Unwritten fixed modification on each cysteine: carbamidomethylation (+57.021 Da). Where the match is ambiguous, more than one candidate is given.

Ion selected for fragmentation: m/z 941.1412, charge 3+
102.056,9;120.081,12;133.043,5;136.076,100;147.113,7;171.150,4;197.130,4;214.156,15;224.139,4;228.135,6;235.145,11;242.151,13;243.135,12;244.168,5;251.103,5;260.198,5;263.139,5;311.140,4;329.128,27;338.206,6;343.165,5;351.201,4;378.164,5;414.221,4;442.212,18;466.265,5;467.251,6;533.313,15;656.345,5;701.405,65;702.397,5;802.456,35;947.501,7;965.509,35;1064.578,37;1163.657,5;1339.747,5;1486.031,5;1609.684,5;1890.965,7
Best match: QLLEYFTEENLDYVVYTPACLLK
Est. probability: 90%
Formula: C131H197N27O40S; Calculated mass: 2820.3932 Da; Error: +3.0 ppm; Matched intensity: 90%; Bonds covered: 9 of 22; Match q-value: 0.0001; Order not fixed by the main ion series: Q1-L2, L3-Y13, P18-A19, C20-L21
Interpreted peaks: 102.056 E immonium, 120.081 F immonium, 133.043 C(cam) immonium, 136.076 Y immonium, 147.113 y1, 214.156 a2, 224.139 b2-H2O, 228.135 internal NL, 235.145 internal YV-CO, 242.151 b2, 243.135 internal LE, 260.198 y2, 263.139 internal YV, 311.140 internal YF, 329.128 internal PAC, 338.206 b3-NH3, 343.165 internal NLD, 351.201 y6^2, 378.164 internal FTE, 442.212 internal PACL, 466.265 b4-H2O, 467.251 b4-NH3, 533.313 y4, 701.405 y6, 802.456 y7, 947.501 y8-H2O, 965.509 y8, 1064.578 y9, 1163.657 y10

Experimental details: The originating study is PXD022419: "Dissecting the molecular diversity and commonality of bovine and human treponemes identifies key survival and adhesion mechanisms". Experimental condition: material: cell pellet. Proteins were digested with trypsin. The measurements were made on Q Exactive.